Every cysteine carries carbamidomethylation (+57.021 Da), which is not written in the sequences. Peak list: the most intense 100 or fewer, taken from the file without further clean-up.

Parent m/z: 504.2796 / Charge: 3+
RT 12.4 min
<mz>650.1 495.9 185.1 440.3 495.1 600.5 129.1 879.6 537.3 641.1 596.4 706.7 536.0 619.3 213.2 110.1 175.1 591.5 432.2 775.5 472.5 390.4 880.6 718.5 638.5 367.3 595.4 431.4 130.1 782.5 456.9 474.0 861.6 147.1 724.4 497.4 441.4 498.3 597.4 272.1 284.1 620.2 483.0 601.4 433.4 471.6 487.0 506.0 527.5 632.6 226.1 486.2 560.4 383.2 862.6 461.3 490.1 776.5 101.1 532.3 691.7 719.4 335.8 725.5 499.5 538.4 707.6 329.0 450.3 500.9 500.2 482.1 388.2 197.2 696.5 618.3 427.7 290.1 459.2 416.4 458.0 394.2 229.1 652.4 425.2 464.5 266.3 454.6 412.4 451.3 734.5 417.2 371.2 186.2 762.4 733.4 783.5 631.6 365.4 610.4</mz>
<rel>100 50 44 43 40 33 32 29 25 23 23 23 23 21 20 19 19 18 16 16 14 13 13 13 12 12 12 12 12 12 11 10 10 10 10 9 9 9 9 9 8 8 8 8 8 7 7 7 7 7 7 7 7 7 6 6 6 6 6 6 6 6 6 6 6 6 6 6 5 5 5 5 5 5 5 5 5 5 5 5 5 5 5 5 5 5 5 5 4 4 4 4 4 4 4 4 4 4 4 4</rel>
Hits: {"VLVEASHHTPHKR": "firm"}
Modified residues: none
Backbone bonds with an ion: 10 of 12
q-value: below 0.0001
Protein's organism: Toxoplasma gondii
Order not shown by the fragments: A5-S6, H11-K12
Matched peaks:
  110.1 Imm-H
  175.1 y1
  185.1 a2
  213.2 b2
  388.2 y6²⁺
  440.3 y3
  456.9 y7²⁺
  536.0 y9²⁺
  537.3 y4
  538.4 y4+i
  600.5 y10²⁺
  638.5 y5
  641.1 y11-H2O²⁺
  650.1 y11²⁺
  706.7 y12²⁺
  718.5 b7-H2O
  719.4 b7-H2O+i
  775.5 y6
  776.5 y6+i

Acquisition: Species sampled: Toxoplasma gondii. Digestion enzyme: trypsin. Spectra from Orbitrap Eclipse. Fragments were measured at unit resolution, so match them within 0.5 m/z.